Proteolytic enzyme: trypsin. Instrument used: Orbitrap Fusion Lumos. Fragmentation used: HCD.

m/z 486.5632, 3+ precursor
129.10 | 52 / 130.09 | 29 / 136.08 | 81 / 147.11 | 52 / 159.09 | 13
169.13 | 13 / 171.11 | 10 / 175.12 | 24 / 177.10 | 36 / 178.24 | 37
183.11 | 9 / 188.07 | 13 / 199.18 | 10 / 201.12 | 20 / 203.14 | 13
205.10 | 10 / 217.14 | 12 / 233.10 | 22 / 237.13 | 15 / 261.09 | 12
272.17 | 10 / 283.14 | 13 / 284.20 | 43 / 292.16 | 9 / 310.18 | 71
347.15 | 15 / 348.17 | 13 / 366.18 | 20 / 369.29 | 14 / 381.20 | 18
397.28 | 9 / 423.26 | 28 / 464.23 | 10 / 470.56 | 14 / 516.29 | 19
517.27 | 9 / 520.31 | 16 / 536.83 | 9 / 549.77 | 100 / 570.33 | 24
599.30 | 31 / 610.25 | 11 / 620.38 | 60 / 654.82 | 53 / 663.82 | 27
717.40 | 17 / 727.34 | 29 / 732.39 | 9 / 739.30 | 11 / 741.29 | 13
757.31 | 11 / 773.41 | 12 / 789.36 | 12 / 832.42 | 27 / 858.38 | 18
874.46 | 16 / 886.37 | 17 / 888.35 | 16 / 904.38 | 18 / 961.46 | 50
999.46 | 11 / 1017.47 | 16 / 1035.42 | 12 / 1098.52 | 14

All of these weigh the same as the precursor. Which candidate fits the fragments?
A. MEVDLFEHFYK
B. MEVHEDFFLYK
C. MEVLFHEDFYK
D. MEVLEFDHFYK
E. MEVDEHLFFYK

Option B: MEVHEDFFLYK. Matched b and y fragment ions: 7 for A, 15 for B, 7 for C, 7 for D and 9 for E.

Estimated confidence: 99%
Ion assignments:
549.77: y8++
136.08: imm. Y
310.18: y2+
654.82: y10-H2O++
147.11: y1+
129.10: y1-H2O+
961.46: y7+
599.30: y9++
130.09: y1-NH3+
423.26: y3+
832.42: y6+
663.82: y10++
570.33: y4+
233.10: a2+
366.18: int(EVH)
717.40: y5+
888.35: b7+
237.13: int(VH)
1098.52: y8+
741.29: b6+
348.17: int(EVH-H2O)
261.09: b2+
1035.42: b8+
292.16: y2-H2O+